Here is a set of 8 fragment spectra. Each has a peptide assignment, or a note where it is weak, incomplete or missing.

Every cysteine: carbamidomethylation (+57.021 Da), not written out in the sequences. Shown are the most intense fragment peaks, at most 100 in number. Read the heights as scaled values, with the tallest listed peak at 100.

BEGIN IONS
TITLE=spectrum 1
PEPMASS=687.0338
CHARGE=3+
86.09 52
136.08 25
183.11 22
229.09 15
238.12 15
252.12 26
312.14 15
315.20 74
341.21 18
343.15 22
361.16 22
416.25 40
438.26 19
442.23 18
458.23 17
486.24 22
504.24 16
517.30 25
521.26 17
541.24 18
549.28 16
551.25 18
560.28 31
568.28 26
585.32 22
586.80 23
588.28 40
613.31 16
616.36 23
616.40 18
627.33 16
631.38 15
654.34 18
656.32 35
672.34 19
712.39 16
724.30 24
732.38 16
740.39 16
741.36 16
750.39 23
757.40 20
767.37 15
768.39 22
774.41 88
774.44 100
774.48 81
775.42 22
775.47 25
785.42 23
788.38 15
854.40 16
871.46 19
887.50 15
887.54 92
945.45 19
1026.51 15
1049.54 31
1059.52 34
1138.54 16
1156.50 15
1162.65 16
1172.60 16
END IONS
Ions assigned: 315.20 [y3], 416.25 [y4], 517.30 [y5], 616.36 [y6], 774.44 [y8], 887.54 [y9], 672.34 [b7], 785.42 [b8], 945.45 [b9], 1172.60 [b11], 757.40 [y8-NH3], 568.28 [b6-NH3], 654.34 [b7-H2O], 768.39 [b8-NH3], 86.09 [imm(L/I)]
Peptide: VNNSGISLCNLISAVTTPAK
Estimated probability: 0.90
Alternative assignments: none
Protein: Dystonin (DST, Q03001)

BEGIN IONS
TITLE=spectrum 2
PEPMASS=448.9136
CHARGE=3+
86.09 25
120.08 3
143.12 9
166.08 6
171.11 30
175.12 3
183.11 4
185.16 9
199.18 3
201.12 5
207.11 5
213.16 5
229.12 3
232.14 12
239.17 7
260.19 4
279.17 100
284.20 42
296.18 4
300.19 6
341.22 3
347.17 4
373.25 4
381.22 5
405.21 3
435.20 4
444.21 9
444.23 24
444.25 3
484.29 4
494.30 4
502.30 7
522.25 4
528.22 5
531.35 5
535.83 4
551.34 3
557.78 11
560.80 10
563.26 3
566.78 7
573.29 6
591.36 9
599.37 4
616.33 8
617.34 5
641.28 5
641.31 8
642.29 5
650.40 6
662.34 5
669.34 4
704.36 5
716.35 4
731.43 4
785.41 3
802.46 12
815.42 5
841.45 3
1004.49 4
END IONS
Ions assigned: 175.12 [y1], 232.14 [y2], 347.17 [y3], 841.45 [y8], 566.78 [y10++], 616.33 [y11++], 213.16 [b2], 341.22 [b3], 802.46 [b7], 557.78 [y10-H2O++], 785.41 [b7-NH3], 185.16 [a2]
Peptide: LVQYLNAVPDGR
Estimated probability: 0.99
Alternative assignments: none
Protein: Cell migration-inducing and hyaluronan-binding protein (CEMIP, Q8WUJ3)

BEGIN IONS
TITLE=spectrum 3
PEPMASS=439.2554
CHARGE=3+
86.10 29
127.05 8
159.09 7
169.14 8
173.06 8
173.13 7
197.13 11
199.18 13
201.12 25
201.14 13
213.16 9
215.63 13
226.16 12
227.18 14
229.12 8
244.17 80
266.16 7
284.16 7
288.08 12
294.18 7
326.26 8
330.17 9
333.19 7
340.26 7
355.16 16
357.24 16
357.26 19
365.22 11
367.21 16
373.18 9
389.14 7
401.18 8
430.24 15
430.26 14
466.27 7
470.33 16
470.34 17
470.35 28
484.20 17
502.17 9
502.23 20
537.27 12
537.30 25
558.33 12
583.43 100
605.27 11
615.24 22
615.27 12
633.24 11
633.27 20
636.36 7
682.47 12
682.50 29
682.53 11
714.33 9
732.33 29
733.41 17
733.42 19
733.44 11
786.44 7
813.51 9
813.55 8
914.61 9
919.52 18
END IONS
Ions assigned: 294.18 [y2], 636.36 [y5], 733.41 [y6], 367.21 [y6++], 919.52 [y8], 201.12 [b2], 333.19 [y3-H2O], 466.27 [b5-H2O], 173.13 [a2], 86.10 [imm(L/I)], 159.09 [imm(W)]
Peptide: SLPVSVPVWGFK
Estimated probability: 0.75
Alternative assignments: GDDITMVLILPK at M+1 (0.05)
Another sequence also explains some of the peaks.

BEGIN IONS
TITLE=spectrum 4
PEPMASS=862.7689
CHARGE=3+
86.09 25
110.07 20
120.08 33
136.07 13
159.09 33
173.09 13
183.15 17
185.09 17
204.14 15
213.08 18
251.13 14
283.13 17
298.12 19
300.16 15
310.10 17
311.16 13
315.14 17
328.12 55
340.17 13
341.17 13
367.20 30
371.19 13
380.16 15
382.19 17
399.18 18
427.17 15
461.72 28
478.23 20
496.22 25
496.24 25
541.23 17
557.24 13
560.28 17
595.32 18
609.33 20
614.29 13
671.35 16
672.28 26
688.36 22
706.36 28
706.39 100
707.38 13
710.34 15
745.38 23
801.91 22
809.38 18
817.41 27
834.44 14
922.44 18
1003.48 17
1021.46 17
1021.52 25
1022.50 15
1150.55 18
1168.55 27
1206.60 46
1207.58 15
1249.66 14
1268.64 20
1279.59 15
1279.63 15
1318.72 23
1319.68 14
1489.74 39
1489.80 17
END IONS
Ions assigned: 204.14 [y2], 367.20 [y3], 496.24 [y4], 609.33 [y5], 706.39 [y6], 834.44 [y7], 1206.60 [y10], 1319.68 [y11], 213.08 [b2], 328.12 [b3], 427.17 [b4], 541.23 [b5], 672.28 [b6], 461.72 [b8++], 1021.46 [b9], 1168.55 [b10], 478.23 [y4-H2O], 688.36 [y6-H2O], 817.41 [y7-NH3], 310.10 [b3-H2O], 1003.48 [b9-H2O], 1150.55 [b10-H2O], 300.16 [int(LGE)], 382.19 [int(MLH)], 560.28 [int(PIEYG)], 86.09 [imm(L/I)], 110.07 [imm(H)], 120.08 [imm(F)], 136.07 [imm(Y)]
Peptide: DPDVNMLHVFVLGEWQPIEYGK
Estimated probability: 0.99
Alternative assignments: none
Protein: Acyl-CoA 6-desaturase (FADS2, O95864)

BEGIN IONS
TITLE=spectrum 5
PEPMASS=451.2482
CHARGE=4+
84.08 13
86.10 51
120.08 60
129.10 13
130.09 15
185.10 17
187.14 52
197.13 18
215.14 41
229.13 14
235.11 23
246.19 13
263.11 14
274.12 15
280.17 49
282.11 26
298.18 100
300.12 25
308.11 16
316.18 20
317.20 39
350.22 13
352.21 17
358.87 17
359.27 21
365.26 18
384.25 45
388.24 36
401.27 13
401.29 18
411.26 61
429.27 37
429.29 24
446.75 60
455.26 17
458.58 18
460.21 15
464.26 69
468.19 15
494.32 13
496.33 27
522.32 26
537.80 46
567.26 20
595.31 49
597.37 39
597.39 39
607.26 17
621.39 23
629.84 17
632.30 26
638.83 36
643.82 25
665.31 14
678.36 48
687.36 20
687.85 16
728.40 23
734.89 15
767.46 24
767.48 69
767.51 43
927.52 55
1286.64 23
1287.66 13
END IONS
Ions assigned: 246.19 [y2], 359.27 [y3], 496.33 [y4], 597.37 [y5], 767.48 [y7], 384.25 [y7++], 927.52 [y8], 464.26 [y8++], 537.80 [y9++], 358.87 [y9+++], 595.31 [y10++], 638.83 [y11++], 687.36 [y12++], 458.58 [y12+++], 215.14 [b2], 728.40 [b7], 129.10 [y1-H2O], 130.09 [y1-NH3], 455.26 [y8-H2O++], 629.84 [y11-H2O++], 678.36 [y12-H2O++], 734.89 [y13-H2O++], 197.13 [b2-H2O], 298.18 [b3-H2O], 411.26 [b4-H2O], 187.14 [a2], 446.75 [p-H2O++++], 185.10 [int(PS)], 235.11 [int(DF-CO)], 263.11 [int(DF)], 308.11 [int(FC)], 350.22 [int(HLV)], 84.08 [imm(K-NH3)], 86.10 [imm(L/I)], 120.08 [imm(F)]
Peptide: LTTLPSDFCGLTHLVK
Estimated probability: 0.99
Alternative assignments: none
Protein: Leucine-rich repeat-containing protein 59 (LRRC59, Q96AG4)

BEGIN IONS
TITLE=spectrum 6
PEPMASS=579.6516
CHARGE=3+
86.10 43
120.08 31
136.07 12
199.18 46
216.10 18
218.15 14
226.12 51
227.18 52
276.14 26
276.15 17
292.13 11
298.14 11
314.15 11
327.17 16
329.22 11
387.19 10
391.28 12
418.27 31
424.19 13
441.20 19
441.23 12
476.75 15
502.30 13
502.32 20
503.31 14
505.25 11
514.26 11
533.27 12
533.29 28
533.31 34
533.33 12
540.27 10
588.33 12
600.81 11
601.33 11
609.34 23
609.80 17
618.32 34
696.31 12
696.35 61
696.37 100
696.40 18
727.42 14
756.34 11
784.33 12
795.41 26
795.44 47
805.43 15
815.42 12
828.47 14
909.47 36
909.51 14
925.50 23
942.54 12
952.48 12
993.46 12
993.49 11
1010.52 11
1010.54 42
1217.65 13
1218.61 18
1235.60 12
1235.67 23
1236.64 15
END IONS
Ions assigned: 218.15 [y2], 418.27 [y4], 533.29 [y5], 696.35 [y6], 795.41 [y7], 909.47 [y8], 1010.52 [y9], 618.32 [y11++], 227.18 [b2], 502.30 [b4], 727.42 [b6], 828.47 [b7], 993.49 [y9-NH3], 1217.65 [y11-H2O], 1218.61 [y11-NH3], 609.80 [y11-NH3++], 925.50 [b8-NH3], 199.18 [a2], 327.17 [int(PQT)], 86.10 [imm(L/I)], 120.08 [imm(F)], 136.07 [imm(Y)]
Peptide: ILFQPQTNVYDSLAK
Estimated probability: 0.99
Alternative assignments: none
Protein: Protein transport protein Sec24D (SEC24D, O94855)

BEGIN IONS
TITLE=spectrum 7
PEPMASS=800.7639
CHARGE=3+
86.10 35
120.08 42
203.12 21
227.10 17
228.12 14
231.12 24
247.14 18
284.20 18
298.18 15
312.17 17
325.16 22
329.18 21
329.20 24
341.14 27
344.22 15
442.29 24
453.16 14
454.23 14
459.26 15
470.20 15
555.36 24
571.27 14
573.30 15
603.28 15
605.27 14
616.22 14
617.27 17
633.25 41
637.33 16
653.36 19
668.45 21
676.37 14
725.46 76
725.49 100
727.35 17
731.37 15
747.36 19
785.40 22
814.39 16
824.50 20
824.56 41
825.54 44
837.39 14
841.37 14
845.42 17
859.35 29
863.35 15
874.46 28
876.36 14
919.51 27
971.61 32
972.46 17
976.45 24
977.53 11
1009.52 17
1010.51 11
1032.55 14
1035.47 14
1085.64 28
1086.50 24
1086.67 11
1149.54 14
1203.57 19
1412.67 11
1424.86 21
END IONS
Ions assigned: 329.20 [y3], 555.36 [y5], 668.45 [y6], 725.46 [y7], 971.61 [y9], 1085.64 [y10], 1424.86 [y13], 231.12 [b2], 976.45 [b8], 312.17 [y3-NH3], 1412.67 [b12-NH3], 203.12 [a2], 284.20 [int(GLL)], 341.14 [int(PQD)], 86.10 [imm(L/I)]
Peptide: VMIPQDEYPEINFVGLLIGPR
Estimated probability: 0.90
Alternative assignments: none
Protein: Splicing factor 1 (SF1, Q15637)

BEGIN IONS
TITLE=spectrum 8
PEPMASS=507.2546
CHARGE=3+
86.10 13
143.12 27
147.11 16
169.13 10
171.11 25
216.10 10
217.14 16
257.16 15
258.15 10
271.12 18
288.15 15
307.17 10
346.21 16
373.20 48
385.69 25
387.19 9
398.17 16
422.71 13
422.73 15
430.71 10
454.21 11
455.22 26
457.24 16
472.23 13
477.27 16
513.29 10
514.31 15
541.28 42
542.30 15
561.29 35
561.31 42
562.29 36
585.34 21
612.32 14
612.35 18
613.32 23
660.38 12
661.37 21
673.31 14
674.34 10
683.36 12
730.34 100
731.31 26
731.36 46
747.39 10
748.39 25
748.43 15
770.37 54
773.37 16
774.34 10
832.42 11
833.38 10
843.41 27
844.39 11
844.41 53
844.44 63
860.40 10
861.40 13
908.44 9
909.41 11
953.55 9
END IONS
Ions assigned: 147.11 [y1], 346.21 [y3], 561.29 [y5], 660.38 [y6], 747.39 [y7], 288.15 [b2], 541.28 [b5], 612.32 [b6], 257.16 [y2-H2O], 258.15 [y2-NH3], 457.24 [y4-NH3], 271.12 [b2-NH3], 562.29 [y5 13C], 613.32 [b6 13C], 748.39 [y7 13C]
Peptide: MRPGVACSVSQAQK at M+1
Estimated probability: 0.90
Alternative assignments: none

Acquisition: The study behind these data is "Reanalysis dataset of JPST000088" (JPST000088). The origin of the sample is Homo sapiens. Raw data were re-searched with three search engines and a combined score under target-decoy FDR control. Runs are repeated analyses of the same fibroblast line, with no experimental groups. Cleaved with trypsin. MS/MS acquired on TripleTOF 5600.